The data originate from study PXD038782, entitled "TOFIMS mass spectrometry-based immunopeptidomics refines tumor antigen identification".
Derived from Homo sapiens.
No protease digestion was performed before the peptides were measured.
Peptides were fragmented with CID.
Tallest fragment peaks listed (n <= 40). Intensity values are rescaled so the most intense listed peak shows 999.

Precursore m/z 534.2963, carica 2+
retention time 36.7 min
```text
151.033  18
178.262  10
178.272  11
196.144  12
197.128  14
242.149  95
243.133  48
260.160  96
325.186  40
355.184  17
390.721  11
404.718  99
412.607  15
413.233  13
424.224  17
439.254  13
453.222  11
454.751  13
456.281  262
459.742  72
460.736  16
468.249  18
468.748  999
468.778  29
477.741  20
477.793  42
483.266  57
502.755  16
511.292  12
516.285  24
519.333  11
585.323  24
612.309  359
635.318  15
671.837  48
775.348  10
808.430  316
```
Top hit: SPRAAEPVQL [99%]
Molecular formula: C46H78N14O15 | Explained intensity: 86% | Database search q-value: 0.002 | Source protein: Carbonic anhydrase 9 (CA9, Q16790) | Location: 397-406 | Order not fixed by the main ion series: S1-A5
Peak assignments:
```text
151.033  18 = unknown
178.262  10 = unknown
178.272  11 = unknown
196.144  12 = unknown
197.128  14 = int(PV)
242.149  95 = y2-H2O
243.133  48 = y2-NH3
260.160  96 = y2
325.186  40 = int(PVQ)
355.184  17 = b7 2+
390.721  11 = unknown
404.718  99 = b8 2+
412.607  15 = unknown
413.233  13 = unknown
424.224  17 = unknown
439.254  13 = y4-NH3
453.222  11 = unknown
454.751  13 = unknown
456.281  262 = y4
459.742  72 = b9-H2O 2+
460.736  16 = unknown
468.249  18 = unknown
468.748  999 = b9 2+
468.778  29 = unknown
477.741  20 = unknown
477.793  42 = unknown
483.266  57 = b5
502.755  16 = unknown
511.292  12 = unknown
516.285  24 = unknown
519.333  11 = unknown
585.323  24 = y5
612.309  359 = b6
635.318  15 = unknown
671.837  48 = unknown
775.348  10 = unknown
808.430  316 = b8
```